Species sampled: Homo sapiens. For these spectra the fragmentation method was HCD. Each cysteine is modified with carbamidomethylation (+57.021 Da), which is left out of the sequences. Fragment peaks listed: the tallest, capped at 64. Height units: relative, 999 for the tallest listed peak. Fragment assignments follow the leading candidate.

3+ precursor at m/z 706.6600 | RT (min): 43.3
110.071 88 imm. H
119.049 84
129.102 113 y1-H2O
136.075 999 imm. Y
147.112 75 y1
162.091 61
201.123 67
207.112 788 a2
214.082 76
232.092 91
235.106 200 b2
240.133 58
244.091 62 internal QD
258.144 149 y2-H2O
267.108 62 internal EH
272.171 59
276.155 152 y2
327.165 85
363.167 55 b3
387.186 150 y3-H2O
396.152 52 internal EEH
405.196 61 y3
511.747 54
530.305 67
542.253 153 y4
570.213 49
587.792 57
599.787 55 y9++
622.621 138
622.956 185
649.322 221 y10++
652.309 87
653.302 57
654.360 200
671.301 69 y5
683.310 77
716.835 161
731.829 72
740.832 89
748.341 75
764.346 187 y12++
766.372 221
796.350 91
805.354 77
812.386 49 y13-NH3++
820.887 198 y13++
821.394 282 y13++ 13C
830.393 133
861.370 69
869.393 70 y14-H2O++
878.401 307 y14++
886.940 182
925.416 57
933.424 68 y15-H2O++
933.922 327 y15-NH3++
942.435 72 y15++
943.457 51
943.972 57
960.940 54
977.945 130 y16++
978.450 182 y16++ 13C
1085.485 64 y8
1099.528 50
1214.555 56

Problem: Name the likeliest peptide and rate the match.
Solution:
  YAQDLDDVIREEEHEEK (99%)

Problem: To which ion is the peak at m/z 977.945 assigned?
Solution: Peak m/z 977.945 -> y16++: the last 16 residues (AQDLDDVIREEEHEEK), charge 2+.

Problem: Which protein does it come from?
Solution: Zinc finger CCHC domain-containing protein 7 (ZCCHC7, Q8N3Z6), residues 41 to 57.

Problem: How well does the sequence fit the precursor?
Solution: The calculated value is m/z 706.6589, and the resulting error is +1.5 ppm.

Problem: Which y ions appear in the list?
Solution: y1, y2, y3, y4, y5, y8, y9, y10, y12, y13, y14, y15 and y16.